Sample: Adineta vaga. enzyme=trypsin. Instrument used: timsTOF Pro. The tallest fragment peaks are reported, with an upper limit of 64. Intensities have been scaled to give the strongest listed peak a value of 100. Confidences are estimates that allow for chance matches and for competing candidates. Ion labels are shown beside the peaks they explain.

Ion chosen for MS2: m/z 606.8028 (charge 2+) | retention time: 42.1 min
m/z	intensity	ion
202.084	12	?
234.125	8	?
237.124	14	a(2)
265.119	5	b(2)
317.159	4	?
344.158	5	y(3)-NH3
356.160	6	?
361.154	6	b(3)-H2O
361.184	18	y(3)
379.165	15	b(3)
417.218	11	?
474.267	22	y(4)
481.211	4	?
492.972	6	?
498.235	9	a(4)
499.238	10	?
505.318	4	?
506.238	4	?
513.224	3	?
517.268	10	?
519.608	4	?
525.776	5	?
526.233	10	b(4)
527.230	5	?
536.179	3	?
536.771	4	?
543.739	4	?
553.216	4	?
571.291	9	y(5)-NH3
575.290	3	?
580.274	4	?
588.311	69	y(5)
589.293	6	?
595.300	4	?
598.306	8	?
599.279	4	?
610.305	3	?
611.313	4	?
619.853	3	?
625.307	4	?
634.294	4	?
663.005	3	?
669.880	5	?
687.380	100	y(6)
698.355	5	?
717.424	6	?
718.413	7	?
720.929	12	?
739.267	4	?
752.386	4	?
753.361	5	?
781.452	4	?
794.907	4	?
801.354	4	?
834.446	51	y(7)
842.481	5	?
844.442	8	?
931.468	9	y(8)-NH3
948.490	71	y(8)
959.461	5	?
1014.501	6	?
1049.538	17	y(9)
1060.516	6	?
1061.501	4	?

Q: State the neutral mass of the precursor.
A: Multiplying (m/z − 1.00728) by 2 gives a neutral mass of 1211.591 Da.

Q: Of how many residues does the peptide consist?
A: 10 residues.

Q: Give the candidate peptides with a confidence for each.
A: YTNFVNIGER
Confidence: confident, 99%

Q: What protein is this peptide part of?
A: Methionine synthase (EDS130_LOCUS1816, A0A813NY15, Adineta ricciae), residues 394 to 403 (shared; other genes: 9).